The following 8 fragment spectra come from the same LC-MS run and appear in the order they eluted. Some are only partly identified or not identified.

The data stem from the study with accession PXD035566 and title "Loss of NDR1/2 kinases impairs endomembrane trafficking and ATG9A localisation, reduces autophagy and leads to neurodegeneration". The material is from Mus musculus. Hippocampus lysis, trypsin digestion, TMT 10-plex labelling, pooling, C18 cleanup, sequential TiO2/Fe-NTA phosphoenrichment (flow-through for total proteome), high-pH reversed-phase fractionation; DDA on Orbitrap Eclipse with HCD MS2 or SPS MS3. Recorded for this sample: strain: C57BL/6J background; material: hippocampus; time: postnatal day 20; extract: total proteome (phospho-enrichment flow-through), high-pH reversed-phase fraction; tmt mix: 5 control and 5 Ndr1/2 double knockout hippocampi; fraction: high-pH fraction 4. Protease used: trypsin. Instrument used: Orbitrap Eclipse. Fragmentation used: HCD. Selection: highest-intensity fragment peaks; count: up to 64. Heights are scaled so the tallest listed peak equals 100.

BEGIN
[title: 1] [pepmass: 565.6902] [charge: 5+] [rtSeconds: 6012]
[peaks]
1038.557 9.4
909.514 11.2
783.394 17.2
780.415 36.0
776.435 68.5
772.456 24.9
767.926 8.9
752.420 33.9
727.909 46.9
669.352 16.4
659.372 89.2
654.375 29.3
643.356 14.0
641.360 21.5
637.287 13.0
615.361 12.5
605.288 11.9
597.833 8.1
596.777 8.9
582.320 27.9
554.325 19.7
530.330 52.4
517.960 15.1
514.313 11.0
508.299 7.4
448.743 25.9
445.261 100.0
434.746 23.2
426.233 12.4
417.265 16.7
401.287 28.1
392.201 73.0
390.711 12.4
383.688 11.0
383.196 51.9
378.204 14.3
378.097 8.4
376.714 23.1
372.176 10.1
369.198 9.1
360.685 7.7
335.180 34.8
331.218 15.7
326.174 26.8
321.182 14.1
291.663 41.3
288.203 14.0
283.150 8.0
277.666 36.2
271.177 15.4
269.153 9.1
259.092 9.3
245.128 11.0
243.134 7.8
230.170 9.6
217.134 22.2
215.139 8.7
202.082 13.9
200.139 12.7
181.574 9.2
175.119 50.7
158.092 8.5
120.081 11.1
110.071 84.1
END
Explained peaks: 110.071 -> imm. H, 120.081 -> imm. F, 158.092 -> y(1)-NH3, 175.119 -> y(1), 202.082 -> SN internal, 215.139 -> IE-CO internal, 217.134 -> PF-CO internal, 230.170 -> intact tag, 243.134 -> IE internal, 245.128 -> PF internal, 259.092 -> EE internal, 271.177 -> y(2)-NH3, 283.150 -> b(3)-NH3++, 288.203 -> y(2), 291.663 -> b(3)++, 321.182 -> y(5)-H2O++, 326.174 -> b(4)-H2O++, 331.218 -> b(1), 335.180 -> b(4)++, 372.176 -> IEE internal, 378.097 -> M(+15.99)DD internal, 383.196 -> b(5)-H2O++, 383.688 -> b(5)-NH3++, 392.201 -> b(5)++, 401.287 -> y(3), 417.265 -> a(2), 445.261 -> b(2), 448.743 -> b(6)++, 514.313 -> PFIR internal, 517.960 -> y(12)+++, 530.330 -> y(4), 554.325 -> a(3), 582.320 -> b(3), 597.833 -> y(9)++, 637.287 -> b(9)++, 641.360 -> y(5)-H2O, 643.356 -> PFIRE internal, 654.375 -> y(10)++, 659.372 -> y(5), 669.352 -> b(4), 727.909 -> y(11)++, 767.926 -> y(12)-NH3++, 772.456 -> y(6), 776.435 -> y(12)++, 780.415 -> PFIREH internal, 783.394 -> b(5), 909.514 -> y(7), 1038.557 -> y(8)
Best hit: (+229.16)-TNHSNIM(+15.99)DDPFIREHIEELLR
Conf.: very high
Theoretical neutral mass: 2823.4177 Da; Taxon: Mus musculus; Observed mass: 2823.415 Da

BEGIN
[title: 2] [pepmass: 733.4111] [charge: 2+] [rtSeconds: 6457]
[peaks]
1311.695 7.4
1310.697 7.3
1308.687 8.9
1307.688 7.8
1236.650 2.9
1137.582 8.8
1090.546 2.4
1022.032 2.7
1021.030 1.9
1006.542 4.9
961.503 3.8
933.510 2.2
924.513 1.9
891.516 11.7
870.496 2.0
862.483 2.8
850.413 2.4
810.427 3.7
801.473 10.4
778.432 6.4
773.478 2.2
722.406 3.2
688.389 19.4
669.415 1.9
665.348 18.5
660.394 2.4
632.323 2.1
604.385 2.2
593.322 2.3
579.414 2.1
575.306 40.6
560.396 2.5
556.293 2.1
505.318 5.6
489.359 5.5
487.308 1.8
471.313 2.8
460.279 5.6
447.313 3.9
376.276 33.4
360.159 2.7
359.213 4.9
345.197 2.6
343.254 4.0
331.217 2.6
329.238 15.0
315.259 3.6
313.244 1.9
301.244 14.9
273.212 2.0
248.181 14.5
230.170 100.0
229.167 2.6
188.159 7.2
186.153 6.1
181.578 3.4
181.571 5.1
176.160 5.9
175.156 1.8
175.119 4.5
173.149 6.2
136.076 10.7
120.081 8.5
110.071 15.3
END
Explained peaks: 230.170 -> intact tag, 301.244 -> a(1), 329.238 -> b(1), 360.159 -> MDL internal, 376.276 -> y(1), 460.279 -> b(2), 487.308 -> y(2)-H2O, 505.318 -> y(2), 575.306 -> b(3), 660.394 -> a(4), 665.348 -> y(3), 688.389 -> b(4), 773.478 -> a(5), 778.432 -> y(4), 801.473 -> b(5), 891.516 -> y(5), 933.510 -> a(6), 961.503 -> b(6), 1006.542 -> y(6), 1090.546 -> b(7), 1137.582 -> y(7)
Best hit: (+229.16)-VMDLIC(+57.02)EK(+229.16)
Conf.: very high
Theoretical neutral mass: 1464.8086 Da; Taxon: Mus musculus; Observed mass: 1464.808 Da

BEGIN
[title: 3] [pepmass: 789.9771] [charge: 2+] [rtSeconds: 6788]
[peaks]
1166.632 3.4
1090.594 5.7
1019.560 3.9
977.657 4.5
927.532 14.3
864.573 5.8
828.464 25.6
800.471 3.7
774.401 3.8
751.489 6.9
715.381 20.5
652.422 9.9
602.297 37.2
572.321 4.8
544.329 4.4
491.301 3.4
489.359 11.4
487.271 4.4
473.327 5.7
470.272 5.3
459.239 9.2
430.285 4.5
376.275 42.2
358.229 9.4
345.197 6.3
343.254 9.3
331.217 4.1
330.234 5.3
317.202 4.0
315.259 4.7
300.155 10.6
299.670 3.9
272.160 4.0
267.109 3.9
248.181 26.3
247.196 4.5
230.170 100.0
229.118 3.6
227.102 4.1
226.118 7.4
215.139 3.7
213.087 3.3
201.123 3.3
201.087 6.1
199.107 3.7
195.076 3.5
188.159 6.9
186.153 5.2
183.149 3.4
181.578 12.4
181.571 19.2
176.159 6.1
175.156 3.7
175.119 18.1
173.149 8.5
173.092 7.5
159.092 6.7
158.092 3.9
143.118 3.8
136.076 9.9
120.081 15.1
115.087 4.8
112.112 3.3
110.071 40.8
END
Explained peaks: 136.076 -> imm. Y, 230.170 -> intact tag, 330.234 -> a(1), 358.229 -> b(1), 376.275 -> y(1), 487.271 -> b(2), 489.359 -> y(2), 602.297 -> b(3), 652.422 -> y(3), 715.381 -> b(4), 751.489 -> y(4), 800.471 -> a(5), 828.464 -> b(5), 864.573 -> y(5), 927.532 -> b(6), 977.657 -> y(6), 1090.594 -> b(7)
Best hit: (+229.16)-QEDIIVYLK(+229.16)
Conf.: very high
Theoretical neutral mass: 1577.9434 Da; Taxon: Mus musculus; Observed mass: 1577.940 Da

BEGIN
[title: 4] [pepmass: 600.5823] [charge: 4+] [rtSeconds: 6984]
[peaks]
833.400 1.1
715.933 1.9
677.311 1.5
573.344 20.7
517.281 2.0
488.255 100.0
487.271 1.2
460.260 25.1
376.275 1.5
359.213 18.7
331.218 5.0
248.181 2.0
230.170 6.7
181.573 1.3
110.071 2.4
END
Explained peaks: 110.071 -> imm. H, 230.170 -> intact tag, 376.275 -> y(1), 517.281 -> b(3), 677.311 -> b(4), 833.400 -> b(6)
Best hit: (+229.16)-ATDC(+57.02)VGHDVATLLRDAVK(+229.16)
Conf.: low
Observed mass: 2398.300 Da

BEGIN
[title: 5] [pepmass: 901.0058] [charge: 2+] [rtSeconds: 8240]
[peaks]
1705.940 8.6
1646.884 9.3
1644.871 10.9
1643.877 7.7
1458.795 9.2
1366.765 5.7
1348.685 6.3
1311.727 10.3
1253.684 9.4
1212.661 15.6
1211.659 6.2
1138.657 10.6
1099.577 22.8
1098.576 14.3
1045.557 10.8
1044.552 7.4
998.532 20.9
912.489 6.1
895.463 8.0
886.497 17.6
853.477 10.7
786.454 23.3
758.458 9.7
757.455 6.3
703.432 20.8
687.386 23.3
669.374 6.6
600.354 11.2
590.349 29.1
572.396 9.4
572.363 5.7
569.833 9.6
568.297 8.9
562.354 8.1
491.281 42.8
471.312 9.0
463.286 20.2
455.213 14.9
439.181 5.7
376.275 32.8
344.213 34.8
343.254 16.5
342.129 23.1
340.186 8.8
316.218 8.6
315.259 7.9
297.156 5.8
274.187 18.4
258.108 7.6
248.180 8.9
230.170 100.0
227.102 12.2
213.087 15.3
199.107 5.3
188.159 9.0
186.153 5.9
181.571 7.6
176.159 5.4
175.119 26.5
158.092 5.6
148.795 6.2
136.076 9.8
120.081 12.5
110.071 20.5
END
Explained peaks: 120.081 -> imm. F, 158.092 -> y(1)-NH3, 175.119 -> y(1), 230.170 -> intact tag, 274.187 -> y(2), 316.218 -> a(1), 342.129 -> PDE internal, 344.213 -> b(1), 455.213 -> LPDE internal, 463.286 -> a(2), 491.281 -> b(2), 562.354 -> a(3), 568.297 -> PDEII internal, 590.349 -> b(3), 703.432 -> b(4), 757.455 -> y(6), 886.497 -> y(7), 1044.552 -> b(7), 1098.576 -> y(9), 1211.659 -> y(10), 1253.684 -> b(9)-NH3
Best hit: (+229.16)-NFVLPDEIIQEVR
Conf.: very high
Theoretical neutral mass: 1799.9984 Da; Taxon: Mus musculus; Observed mass: 1799.997 Da
Probably mixed in: (+229.16)-LQESVPDPELIDLIYC(+57.02)GRK(+229.16), 3+, precursor 901.83. Ions: 376.275 -> y(1), 471.312 -> b(2), 600.354 -> b(3), 687.386 -> b(4), 786.454 -> b(5), 912.489 -> y(5), 998.532 -> b(7), 1138.657 -> y(7), 1366.765 -> y(9), 1705.940 -> y(12)

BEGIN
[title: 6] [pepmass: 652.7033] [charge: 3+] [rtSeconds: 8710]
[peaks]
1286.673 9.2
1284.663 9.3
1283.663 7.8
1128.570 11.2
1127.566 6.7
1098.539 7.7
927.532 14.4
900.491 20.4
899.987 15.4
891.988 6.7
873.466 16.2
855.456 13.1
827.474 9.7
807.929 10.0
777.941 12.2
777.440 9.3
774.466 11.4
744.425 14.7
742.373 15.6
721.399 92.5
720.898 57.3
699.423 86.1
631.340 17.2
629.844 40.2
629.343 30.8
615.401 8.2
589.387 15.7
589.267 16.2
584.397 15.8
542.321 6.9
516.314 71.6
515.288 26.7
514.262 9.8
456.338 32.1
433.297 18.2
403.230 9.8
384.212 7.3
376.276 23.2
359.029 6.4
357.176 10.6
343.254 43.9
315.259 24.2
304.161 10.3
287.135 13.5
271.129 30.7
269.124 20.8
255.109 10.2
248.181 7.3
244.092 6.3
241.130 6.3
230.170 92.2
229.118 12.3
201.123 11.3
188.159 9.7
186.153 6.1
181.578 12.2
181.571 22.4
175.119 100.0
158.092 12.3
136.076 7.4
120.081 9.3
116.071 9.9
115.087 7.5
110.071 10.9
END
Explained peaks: 158.092 -> y(1)-NH3, 175.119 -> y(1), 201.123 -> DI-CO internal, 229.118 -> DI internal, 230.170 -> intact tag, 244.092 -> QD internal, 287.135 -> y(2)-NH3, 304.161 -> y(2), 315.259 -> a(1), 343.254 -> b(1), 357.176 -> LQD internal, 403.230 -> y(3), 456.338 -> b(2), 514.262 -> IDRE internal, 515.288 -> y(8)++, 516.314 -> y(4), 542.321 -> b(7)++, 584.397 -> b(3), 629.343 -> y(10)++, 629.844 -> y(10)++ M+1, 631.340 -> y(5), 699.423 -> b(4), 720.898 -> b(10)++, 721.399 -> b(10)++ M+1, 742.373 -> y(12)-NH3++, 744.425 -> y(6), 777.440 -> b(11)++, 777.941 -> b(11)++ M+1, 855.456 -> y(7)-H2O, 873.466 -> y(7), 927.532 -> b(6), 1127.566 -> y(9)-NH3
Best hit: (+229.16)-ILQDIDRELDLVER
Conf.: very high
Theoretical neutral mass: 1955.0890 Da; Taxon: Mus musculus; Observed mass: 1955.088 Da

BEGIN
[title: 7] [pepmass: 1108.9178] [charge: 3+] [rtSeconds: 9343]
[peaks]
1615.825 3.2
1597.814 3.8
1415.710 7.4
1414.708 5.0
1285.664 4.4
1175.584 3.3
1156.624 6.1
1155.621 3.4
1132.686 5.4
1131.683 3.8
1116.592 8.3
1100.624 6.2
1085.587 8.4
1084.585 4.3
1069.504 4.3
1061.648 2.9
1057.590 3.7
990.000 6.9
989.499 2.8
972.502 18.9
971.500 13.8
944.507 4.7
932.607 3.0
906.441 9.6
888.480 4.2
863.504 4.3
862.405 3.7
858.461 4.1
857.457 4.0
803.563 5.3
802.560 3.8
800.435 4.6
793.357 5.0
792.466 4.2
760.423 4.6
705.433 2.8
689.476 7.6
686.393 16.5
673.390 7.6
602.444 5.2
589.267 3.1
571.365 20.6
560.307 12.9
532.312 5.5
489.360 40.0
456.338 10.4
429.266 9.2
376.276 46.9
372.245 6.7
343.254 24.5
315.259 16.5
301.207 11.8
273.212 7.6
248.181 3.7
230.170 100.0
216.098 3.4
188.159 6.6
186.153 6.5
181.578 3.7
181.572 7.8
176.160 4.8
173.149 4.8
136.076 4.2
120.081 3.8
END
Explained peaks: 120.081 -> imm. F, 230.170 -> intact tag, 273.212 -> a(1), 301.207 -> b(1), 372.245 -> b(2), 376.276 -> y(1), 429.266 -> b(3), 489.360 -> y(2), 532.312 -> a(4), 560.307 -> b(4), 673.390 -> b(5), 705.433 -> y(4), 760.423 -> b(6), 792.466 -> y(5), 858.461 -> b(14)-H2O++, 863.504 -> y(6), 888.480 -> b(7), 989.499 -> b(16)++, 1116.592 -> b(9)
Best hit: (+229.16)-AAGMLSQLDLFSRNEDLEEIASTDLK(+229.16)
Conf.: very high
Theoretical neutral mass: 3323.7325 Da; Taxon: Mus musculus; Observed mass: 3323.732 Da
Probably mixed in: (+229.16)-LLDDNGNIAEELSILK(+229.16), 2+, precursor 1108.13. Ions: 456.338 -> b(2), 571.365 -> b(3), 602.444 -> y(3), 686.393 -> b(4), 689.476 -> y(4), 800.435 -> b(5), 802.560 -> y(5), 857.457 -> b(6), 971.500 -> b(7), 1084.585 -> b(8), 1131.683 -> y(8), 1155.621 -> b(9)

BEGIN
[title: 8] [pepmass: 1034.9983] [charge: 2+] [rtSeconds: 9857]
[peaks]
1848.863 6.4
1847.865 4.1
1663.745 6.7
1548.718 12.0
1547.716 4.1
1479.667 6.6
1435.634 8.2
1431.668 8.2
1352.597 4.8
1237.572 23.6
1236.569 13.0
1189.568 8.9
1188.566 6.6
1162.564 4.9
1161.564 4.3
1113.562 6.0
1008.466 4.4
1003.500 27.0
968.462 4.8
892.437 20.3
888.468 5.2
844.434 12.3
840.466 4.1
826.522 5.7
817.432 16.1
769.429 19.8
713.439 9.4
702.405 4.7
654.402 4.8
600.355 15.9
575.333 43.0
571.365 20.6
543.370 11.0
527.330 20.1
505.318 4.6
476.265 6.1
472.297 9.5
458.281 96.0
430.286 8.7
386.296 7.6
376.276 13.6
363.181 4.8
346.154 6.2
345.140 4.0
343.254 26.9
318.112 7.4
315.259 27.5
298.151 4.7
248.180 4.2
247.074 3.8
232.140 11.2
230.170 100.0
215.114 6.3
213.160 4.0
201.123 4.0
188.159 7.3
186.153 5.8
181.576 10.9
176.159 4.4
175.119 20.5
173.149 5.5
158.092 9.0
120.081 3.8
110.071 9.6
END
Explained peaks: 158.092 -> y(1)-NH3, 175.119 -> y(1), 213.160 -> VL internal, 215.114 -> y(2)-NH3, 230.170 -> intact tag, 232.140 -> y(2), 247.074 -> MD internal, 315.259 -> a(1), 318.112 -> MDA internal, 343.254 -> b(1), 345.140 -> DAGT internal, 346.154 -> y(3)-NH3, 363.181 -> y(3), 430.286 -> a(2), 458.281 -> b(2), 476.265 -> y(4), 543.370 -> a(3), 571.365 -> b(3), 575.333 -> y(5), 702.405 -> b(4), 817.432 -> b(5), 844.434 -> y(8)-CH4SO, 888.468 -> b(6), 1161.564 -> b(9), 1162.564 -> b(9) M+1, 1188.566 -> y(12)-CH4SO, 1189.568 -> y(12)-CH4SO M+1, 1547.716 -> y(15)-CH4SO
Best hit: (+229.16)-LDLMDAGTDAM(+15.99)DVLMGR
Conf.: very high
Theoretical neutral mass: 2067.9842 Da; Taxon: Mus musculus; Observed mass: 2067.982 Da